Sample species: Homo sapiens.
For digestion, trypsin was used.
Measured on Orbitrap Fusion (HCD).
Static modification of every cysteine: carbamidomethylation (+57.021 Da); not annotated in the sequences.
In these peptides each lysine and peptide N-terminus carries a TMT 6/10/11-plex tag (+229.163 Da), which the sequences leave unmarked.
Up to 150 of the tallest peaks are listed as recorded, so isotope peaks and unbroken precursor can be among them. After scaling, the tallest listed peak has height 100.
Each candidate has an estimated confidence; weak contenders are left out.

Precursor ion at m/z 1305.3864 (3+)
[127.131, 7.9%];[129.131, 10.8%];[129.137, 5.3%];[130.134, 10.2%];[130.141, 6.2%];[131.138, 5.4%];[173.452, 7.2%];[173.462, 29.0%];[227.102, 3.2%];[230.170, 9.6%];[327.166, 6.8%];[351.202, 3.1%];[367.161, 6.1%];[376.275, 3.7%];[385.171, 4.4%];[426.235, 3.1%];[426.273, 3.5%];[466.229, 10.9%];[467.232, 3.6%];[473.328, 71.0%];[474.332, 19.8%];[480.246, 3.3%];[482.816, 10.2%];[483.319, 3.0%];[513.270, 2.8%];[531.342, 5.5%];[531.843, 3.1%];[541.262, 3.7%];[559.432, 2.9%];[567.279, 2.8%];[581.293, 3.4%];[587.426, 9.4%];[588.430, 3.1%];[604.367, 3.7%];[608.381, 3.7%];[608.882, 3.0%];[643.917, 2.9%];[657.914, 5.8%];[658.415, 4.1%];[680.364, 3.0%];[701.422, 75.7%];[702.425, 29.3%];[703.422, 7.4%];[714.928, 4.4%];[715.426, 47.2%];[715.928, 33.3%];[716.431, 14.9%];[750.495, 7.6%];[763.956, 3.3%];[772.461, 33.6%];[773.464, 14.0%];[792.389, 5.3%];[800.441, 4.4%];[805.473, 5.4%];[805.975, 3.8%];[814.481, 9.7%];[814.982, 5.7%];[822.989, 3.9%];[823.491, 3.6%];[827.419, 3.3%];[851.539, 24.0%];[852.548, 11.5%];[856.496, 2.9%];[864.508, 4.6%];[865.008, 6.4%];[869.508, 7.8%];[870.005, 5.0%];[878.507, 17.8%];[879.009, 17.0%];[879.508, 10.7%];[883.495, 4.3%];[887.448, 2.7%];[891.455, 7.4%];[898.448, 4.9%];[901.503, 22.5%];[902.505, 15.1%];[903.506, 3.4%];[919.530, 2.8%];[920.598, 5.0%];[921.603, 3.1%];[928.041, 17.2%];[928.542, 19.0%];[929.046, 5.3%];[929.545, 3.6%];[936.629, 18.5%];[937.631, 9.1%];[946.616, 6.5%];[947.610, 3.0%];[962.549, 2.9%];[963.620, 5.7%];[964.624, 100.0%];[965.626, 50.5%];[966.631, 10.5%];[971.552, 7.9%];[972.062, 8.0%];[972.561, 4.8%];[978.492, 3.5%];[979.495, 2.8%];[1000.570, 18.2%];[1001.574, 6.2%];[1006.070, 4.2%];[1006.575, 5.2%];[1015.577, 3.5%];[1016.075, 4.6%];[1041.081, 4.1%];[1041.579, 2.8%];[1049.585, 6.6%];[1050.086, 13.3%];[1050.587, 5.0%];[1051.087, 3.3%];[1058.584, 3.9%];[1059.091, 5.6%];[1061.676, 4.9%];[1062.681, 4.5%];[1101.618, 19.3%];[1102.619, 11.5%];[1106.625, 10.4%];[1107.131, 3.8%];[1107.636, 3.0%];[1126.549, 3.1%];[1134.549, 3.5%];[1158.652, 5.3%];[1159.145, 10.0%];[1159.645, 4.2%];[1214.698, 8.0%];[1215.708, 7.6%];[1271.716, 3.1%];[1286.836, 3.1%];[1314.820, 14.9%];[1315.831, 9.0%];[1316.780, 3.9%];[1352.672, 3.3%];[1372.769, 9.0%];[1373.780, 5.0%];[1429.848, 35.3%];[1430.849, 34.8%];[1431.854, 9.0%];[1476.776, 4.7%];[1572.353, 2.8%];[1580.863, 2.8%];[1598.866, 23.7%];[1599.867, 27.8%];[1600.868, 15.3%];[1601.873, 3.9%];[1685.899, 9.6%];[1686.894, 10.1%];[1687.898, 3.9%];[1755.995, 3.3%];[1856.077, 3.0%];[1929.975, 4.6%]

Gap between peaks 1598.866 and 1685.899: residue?
The difference is 87.033, which corresponds to serine (S), residue mass 87.032.

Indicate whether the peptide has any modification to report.
No modification to report.

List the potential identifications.
KYTLPPGVDPTQVSSSLSPEGTLTVEAPMPK 0.99

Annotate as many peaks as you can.
127.131 is reporter, 129.131 is reporter, 129.137 is reporter, 130.134 is reporter, 130.141 is reporter, 131.138 is reporter, 227.102 is internal PE, 230.170 is intact tag, 327.166 is internal PTQ, 351.202 is internal PPGV, 376.275 is y1, 385.171 is internal PEGT, 426.235 is internal PTQV, 426.273 is b3^2, 466.229 is internal PPGVD, 467.232 is internal PPGVD isotope, 473.328 is y2, 474.332 is y2 isotope, 482.816 is b4^2, 483.319 is b4^2 isotope, 513.270 is internal PTQVS, 531.342 is b5^2, 531.843 is b5^2 isotope, 559.432 is a1, 567.279 is internal PGVDPT, 587.426 is b1, 588.430 is b1 isotope, 604.367 is y3, 608.381 is b7^2, 608.882 is b7^2 isotope, 657.914 is b8^2, 658.415 is b8^2 isotope, 701.422 is y4, 702.425 is y4 isotope, 703.422 is y4 2nd isotope, 715.426 is b9^2, 715.928 is b9^2 isotope, 716.431 is b9^2 2nd isotope, 750.495 is b2, 763.956 is b10^2, 772.461 is y5, 773.464 is y5 isotope, 805.473 is b11-18^2, 805.975 is b11-18^2 isotope, 814.481 is b11^2, 814.982 is b11^2 isotope, 851.539 is b3, 852.548 is b3 isotope, 869.508 is b12-18^2, 870.005 is b12-18^2 isotope, 878.507 is b12^2, 879.009 is b12^2 isotope, 879.508 is b12^2 2nd isotope, 883.495 is y6-18, 901.503 is y6, 902.505 is y6 isotope, 903.506 is y6 2nd isotope, 919.530 is b13-17^2, 928.041 is b13^2, 928.542 is b13^2 isotope, 929.046 is b13^2 2nd isotope, 929.545 is b13^2 3rd isotope, 936.629 is a4, 937.631 is a4 isotope, 946.616 is b4-18, 962.549 is b14-18^2, 964.624 is b4, 965.626 is b4 isotope, 966.631 is b4 2nd isotope, 971.552 is b14^2, 972.062 is b14^2 isotope, 972.561 is b14^2 2nd isotope, 1000.570 is y7, 1001.574 is y7 isotope, 1006.070 is b15-18^2, 1006.575 is b15-18^2 isotope, 1049.585 is b16-18^2, 1050.086 is b16-17^2, 1050.587 is b16-17^2 isotope, 1051.087 is b16-17^2 2nd isotope, 1058.584 is b16^2, 1059.091 is b16^2 isotope, 1061.676 is b5, 1062.681 is b5 isotope, 1101.618 is y8, 1102.619 is y8 isotope, 1106.625 is b17-17^2, 1107.131 is b17-17^2 isotope, 1107.636 is b17-17^2 2nd isotope, 1158.652 is b18^2, 1159.145 is b18^2 isotope, 1159.645 is b18^2 2nd isotope, 1214.698 is y9, 1215.708 is y9 isotope, 1314.820 is b8, 1315.831 is b8 isotope, 1372.769 is y11, 1373.780 is y11 isotope, 1429.848 is b9, 1430.849 is b9 isotope, 1431.854 is b9 2nd isotope, 1580.863 is y13-18, 1598.866 is y13, 1599.867 is y13 isotope, 1600.868 is y13 2nd isotope, 1601.873 is y13 3rd isotope, 1685.899 is y14, 1686.894 is y14 isotope, 1687.898 is y14 2nd isotope, 1755.995 is b12

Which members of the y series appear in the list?
y1, y2, y3, y4, y5, y6, y7, y8, y9, y11, y13 and y14.

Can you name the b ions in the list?
b1, b2, b3, b4, b5, b7, b8, b9, b10, b11, b12, b13, b14, b16 and b18.

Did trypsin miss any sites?
1 (after K1).